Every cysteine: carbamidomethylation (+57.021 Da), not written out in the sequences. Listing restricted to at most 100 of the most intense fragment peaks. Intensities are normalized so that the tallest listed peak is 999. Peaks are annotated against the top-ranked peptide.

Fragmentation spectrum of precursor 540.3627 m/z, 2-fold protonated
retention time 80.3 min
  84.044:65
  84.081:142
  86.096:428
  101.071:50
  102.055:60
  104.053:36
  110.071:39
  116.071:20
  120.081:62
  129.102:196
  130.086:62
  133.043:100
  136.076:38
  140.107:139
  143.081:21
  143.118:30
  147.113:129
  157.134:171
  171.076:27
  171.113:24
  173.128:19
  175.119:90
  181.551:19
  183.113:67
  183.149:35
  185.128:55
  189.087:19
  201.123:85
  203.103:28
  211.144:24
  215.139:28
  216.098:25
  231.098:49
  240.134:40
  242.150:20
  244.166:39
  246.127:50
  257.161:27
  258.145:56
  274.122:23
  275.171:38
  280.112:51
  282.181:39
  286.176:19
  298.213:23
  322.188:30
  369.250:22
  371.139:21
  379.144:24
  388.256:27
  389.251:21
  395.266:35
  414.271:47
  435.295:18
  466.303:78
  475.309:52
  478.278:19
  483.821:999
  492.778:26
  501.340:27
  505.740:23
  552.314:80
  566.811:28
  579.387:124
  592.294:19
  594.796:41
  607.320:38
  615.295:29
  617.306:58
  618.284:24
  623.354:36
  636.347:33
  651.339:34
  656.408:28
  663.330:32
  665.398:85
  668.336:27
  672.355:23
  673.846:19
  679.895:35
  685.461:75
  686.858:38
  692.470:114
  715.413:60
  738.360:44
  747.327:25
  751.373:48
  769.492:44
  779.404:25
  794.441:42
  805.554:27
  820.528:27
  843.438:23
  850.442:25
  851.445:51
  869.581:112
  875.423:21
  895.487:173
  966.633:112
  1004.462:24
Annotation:
  483.821 y7++
  86.096 imm L/I
  129.102 y1-H2O
  84.081 imm K-NH3
  147.113 y1
  579.387 b4
  692.470 b5
  966.633 y7
  869.581 y6
  466.303 internal PK(prop)K(prop)
  685.461 y5
  84.044 imm Q-NH3
  130.086 y1-NH3
  258.145 y2-NH3
  475.309 y7-NH3++
  101.071 imm Q
  282.181 internal PK(prop)
  275.171 y2
  183.149 a2
  395.266 b3
  805.554 b6
  820.528 internal PK(prop)K(prop)LLQ
  388.256 y3
  501.340 y4
  257.161 y2-H2O
  211.144 b2
  298.213 internal K(prop)L
  369.250 internal K(prop)K(prop)
  242.150 internal LQ
  435.295 y6++
Likeliest peptide: IPK(prop)K(prop)LLQK
Conf.: 0.90
Mods: propionylation on K3 and propionylation on K4
Formula: C52H94N12O12
Matched intensity: 51%
Bonds covered: 7 of 7
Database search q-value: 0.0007
Precursor neutral mass: 1078.711 Da
Order not fixed by the main ion series: none

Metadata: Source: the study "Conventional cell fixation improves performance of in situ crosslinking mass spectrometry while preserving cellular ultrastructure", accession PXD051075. The study covers Escherichia coli and Homo sapiens. Recorded for this sample: strain: A549; material: cells; treatment: no fixation; dose: 1 mM labeling reagent; time: 30 min labeling; medium: Ham's F-12K with 10% FBS. Proteins were cut into peptides with trypsin. Note that the data were acquired on Orbitrap Eclipse with HCD fragmentation.